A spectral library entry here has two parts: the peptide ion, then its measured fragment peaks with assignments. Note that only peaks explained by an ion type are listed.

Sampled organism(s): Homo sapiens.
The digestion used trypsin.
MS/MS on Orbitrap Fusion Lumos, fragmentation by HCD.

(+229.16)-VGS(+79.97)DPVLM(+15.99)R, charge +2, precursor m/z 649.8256
175.119 26 y1
230.170 100 intact tag
258.156 5 y2-CH4SO
301.244 17 a1
310.213 5 int. PVL
329.239 12 b1
386.260 6 b2
455.281 8 b3-H3PO4
567.361 70 y5-CH4SO
570.308 42 b4-H3PO4
668.284 4 b4
766.430 6 b6-H3PO4
Posterior probability: 0.99

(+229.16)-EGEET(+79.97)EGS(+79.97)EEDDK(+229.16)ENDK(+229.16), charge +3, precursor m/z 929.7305
230.170 100 intact tag
331.218 9 a1
359.213 11 b1
376.276 26 y1
416.234 6 b2
491.303 4 y2
517.282 10 a3
545.278 11 b3
603.839 3 y6++
605.346 4 y3
646.324 6 a4
674.320 5 b4
716.378 5 y4-H2O
734.389 4 y4
757.357 11 b5-H3PO4
886.401 3 b6-H3PO4
1091.645 2 y5
Posterior probability: 0.99